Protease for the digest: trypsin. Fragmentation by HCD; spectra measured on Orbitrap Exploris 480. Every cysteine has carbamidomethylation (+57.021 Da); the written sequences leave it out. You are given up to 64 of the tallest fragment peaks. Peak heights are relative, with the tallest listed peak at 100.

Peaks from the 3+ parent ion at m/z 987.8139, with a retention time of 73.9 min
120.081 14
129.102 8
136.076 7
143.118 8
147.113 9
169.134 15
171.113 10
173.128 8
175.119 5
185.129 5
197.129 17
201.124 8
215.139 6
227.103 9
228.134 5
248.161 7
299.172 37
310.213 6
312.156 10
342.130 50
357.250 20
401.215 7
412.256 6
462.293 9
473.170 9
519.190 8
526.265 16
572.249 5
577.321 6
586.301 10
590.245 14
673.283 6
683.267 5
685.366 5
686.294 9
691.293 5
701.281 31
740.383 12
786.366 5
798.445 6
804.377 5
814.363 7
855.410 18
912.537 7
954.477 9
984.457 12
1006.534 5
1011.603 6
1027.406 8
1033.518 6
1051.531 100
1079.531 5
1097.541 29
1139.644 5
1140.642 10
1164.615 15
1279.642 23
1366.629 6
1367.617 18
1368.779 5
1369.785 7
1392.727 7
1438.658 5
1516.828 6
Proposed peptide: AVQIGGPSGGCLPEDMLDLPVDYDTLTK
Conf.: high
Modified residues: only the fixed ones | Elemental formula: C128H205N31O45S2 | Calculated monoisotopic mass: 2960.4147 Da | Matched intensity: 72% | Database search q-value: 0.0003
What each peak is:
129.102,y1-H2O
136.076,imm(Y)
143.118,a2
147.113,y1
169.134,internal PV-CO
171.113,b2
197.129,internal PV
215.139,internal TL
227.103,internal PE
228.134,internal VQ
248.161,y2
299.172,b3
310.213,internal LPV
312.156,internal PVD
342.130,internal PED
412.256,b4
462.293,y4
473.170,internal PEDM
526.265,y9++
572.249,internal PSGGCL
577.321,y5
590.245,internal PVDYD
691.293,internal PVDYDT
701.281,internal PEDMLD
740.383,y6
855.410,y7
954.477,y8
984.457,b11
1033.518,y9-H2O
1051.531,y9
1079.531,b12-H2O
1097.541,b12
1164.615,y10
1279.642,y11
1392.727,y12
1438.658,b15